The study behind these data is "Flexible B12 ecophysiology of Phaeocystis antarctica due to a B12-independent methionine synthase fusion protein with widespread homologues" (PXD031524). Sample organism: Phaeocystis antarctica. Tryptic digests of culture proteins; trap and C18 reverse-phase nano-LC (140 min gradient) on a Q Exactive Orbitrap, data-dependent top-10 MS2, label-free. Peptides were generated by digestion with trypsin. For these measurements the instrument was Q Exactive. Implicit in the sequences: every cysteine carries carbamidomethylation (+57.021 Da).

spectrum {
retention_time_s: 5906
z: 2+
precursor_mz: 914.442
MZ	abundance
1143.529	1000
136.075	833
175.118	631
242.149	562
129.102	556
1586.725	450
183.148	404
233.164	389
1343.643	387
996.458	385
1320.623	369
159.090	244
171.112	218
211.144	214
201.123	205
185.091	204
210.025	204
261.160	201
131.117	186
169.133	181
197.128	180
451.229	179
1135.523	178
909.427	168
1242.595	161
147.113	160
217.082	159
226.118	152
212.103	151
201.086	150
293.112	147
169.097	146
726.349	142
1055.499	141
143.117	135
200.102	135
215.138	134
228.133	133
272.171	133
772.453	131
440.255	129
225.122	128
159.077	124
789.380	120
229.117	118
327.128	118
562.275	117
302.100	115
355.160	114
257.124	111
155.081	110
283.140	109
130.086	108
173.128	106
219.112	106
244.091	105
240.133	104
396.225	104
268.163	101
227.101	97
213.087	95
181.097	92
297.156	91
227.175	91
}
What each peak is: 175.118 -> y(1); 225.122 -> b(2)-17; 242.149 -> b(2); 451.229 -> y(3); 909.427 -> y(7); 996.458 -> y(8); 1143.529 -> y(9); 1242.595 -> y(10); 1343.643 -> y(11); 1586.725 -> y(13)
Best hit: LQQDTVFSTLEDFER [99%]
Modifications: none
Monoisotopic mass: 1826.8687 Da
Bonds covered: 8 of 14
Protein match: G domain-containing protein (PANT1444_LOCUS470, A0A7S0H5H3)
Location: 84-98